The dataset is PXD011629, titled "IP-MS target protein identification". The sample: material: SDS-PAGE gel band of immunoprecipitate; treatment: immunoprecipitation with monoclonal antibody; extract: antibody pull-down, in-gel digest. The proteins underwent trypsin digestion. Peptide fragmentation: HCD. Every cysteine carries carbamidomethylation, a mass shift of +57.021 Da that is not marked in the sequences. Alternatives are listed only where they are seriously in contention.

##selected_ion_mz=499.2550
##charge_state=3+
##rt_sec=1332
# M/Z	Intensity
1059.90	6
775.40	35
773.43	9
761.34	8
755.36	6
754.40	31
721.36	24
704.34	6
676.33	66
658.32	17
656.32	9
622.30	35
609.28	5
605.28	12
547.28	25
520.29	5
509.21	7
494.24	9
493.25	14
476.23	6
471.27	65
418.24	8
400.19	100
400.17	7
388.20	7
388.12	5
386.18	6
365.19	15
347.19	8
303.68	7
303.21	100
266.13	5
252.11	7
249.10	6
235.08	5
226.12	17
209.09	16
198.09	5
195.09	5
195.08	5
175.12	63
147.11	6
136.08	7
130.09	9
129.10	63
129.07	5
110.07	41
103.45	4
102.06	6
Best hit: LNHQEVVEEDKR - near certain
Mass error: +0.3 ppm
Bond coverage: 9 of 11
Observed mass: 1494.743 Da
Peak annotations: [(303.21, "y2"), (676.33, "y5"), (175.12, "y1"), (110.07, "H immonium"), (775.40, "y6"), (622.30, "b5"), (547.28, "y4"), (721.36, "b6"), (658.32, "y5-H2O"), (365.19, "b3"), (493.25, "b4"), (605.28, "b5-NH3"), (494.24, "int. HQEV"), (418.24, "y3"), (509.21, "int. NHQE"), (252.11, "int. NH"), (388.20, "y6++"), (102.06, "E immonium"), (704.34, "b6-NH3"), (476.23, "b4-NH3"), (266.13, "int. HQ")]